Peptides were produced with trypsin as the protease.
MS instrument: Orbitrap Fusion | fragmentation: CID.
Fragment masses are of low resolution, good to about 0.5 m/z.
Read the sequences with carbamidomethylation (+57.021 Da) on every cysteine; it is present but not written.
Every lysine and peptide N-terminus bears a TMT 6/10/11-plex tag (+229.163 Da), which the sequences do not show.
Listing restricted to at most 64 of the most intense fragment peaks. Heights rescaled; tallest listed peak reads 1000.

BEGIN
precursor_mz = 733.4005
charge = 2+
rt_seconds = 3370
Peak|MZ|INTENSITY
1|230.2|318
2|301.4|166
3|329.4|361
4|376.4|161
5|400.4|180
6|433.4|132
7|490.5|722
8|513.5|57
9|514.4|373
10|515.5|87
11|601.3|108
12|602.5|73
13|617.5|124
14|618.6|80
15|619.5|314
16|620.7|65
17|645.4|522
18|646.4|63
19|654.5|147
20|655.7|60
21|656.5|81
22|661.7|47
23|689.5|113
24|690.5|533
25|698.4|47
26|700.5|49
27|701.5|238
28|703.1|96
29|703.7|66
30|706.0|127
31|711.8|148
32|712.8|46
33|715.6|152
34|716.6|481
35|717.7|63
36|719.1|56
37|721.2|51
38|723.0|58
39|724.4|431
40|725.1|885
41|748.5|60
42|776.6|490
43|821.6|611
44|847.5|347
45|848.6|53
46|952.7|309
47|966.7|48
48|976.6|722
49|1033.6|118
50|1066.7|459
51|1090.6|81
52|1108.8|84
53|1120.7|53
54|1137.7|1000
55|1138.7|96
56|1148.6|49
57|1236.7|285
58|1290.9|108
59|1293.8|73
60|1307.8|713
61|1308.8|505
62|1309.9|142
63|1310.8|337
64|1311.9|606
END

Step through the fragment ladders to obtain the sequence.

The precursor m/z of 733.4005 at charge 2+ translates to a neutral mass of 1464.786 Da.

With water plus a proton (19.018) as the starting point, the y ladder from the C-terminus reads:
y1 376.4: +357.4 = K(+229.16)
y2 433.4: +57.0 = G
y3 490.5: +57.1 = G
y4 619.5: +129.0 = E
y5 690.5: +71.0 = A
y6 821.6: +131.1 = M
y7 952.7: +131.1 = M
y8 1066.7: +114.0 = N
y9 1137.7: +71.0 = A
From the last y ion up to MH+: 328.1 = V with the terminal +229.16

b series, read from the N-terminus, beginning at a proton (1.007):
b1 329.4: +328.4 = V with the terminal +229.16
b2 400.4: +71.0 = A
b3 514.4: +114.0 = N
b4 645.4: +131.0 = M
b5 776.6: +131.2 = M
b6 847.5: +70.9 = A
b7 976.6: +129.1 = E
b8 1033.6: +57.0 = G
b9 1090.6: +57.0 = G
Subtracting water and the last b ion from MH+: 357.2 = K(+229.16)

The spectrum matches VANMMAEGGK, whose calculated mass is 1464.783 Da.

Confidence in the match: secure, 99%
Explained peaks: a1 (301.4); b1 (329.4); y1 (376.4); b2 (400.4); y2 (433.4); y3 (490.5); b3 (514.4); b3 isotope (515.5); a4 (617.5); y4 (619.5); y4 isotope (620.7); b4 (645.4); b4 isotope (646.4); y5 (690.5); precursor-H2O²⁺ (724.4); a5 (748.5); b5 (776.6); y6 (821.6); b6 (847.5); b6 isotope (848.6); y7 (952.7); b7 (976.6); b8 (1033.6); y8 (1066.7); b9 (1090.6); y9-NH3 (1120.7); y9 (1137.7); y9 isotope (1138.7)